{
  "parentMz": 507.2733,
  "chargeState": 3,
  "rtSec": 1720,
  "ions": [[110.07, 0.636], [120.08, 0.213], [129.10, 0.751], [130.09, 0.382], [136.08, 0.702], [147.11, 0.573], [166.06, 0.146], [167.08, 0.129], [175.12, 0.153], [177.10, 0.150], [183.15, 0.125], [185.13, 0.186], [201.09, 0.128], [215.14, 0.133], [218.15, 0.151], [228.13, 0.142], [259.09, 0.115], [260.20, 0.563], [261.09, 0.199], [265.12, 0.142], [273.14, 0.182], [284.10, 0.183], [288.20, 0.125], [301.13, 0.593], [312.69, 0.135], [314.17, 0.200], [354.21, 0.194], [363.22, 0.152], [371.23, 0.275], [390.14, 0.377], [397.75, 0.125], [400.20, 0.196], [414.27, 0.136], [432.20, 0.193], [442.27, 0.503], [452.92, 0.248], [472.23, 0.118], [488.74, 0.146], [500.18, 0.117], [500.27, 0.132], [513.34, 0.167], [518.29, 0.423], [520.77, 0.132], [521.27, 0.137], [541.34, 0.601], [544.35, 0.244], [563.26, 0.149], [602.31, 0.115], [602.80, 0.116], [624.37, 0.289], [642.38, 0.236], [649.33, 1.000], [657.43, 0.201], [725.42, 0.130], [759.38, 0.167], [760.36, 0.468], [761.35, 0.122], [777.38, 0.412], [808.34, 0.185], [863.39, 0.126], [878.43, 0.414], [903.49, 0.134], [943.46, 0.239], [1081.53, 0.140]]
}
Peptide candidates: {"YHVYYHLVQVAK": 0.99}
Calculated monoisotopic mass: 1518.7983 Da | Error: -0.2 ppm | Share of listed intensity explained: 35% | Bond coverage: 10 of 11 | Source protein: Eukaryotic translation initiation factor 3 subunit M (eIF3m, Q7JVI3) | Protein positions: 123-134 | Species: Drosophila melanogaster
Ion assignments:
mz,ion
147.11,y1 +K
218.15,y2 +A
544.35,y5 +VQV
657.43,y6 +L
397.75,y7++ +H
452.92,y11+++
301.13,b2 +YH
400.20,b3 +V
563.26,b4 +Y
863.39,b6 +YH
432.20,b6++
488.74,b7++ +L
602.31,b9++ +VQ
129.10,y1-H2O
130.09,y1-NH3
273.14,a2
110.07,imm(H)
136.08,imm(Y)

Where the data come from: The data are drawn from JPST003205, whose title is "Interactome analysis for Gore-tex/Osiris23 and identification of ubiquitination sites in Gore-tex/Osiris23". The sample originates from Drosophila melanogaster. Digestion: trypsin.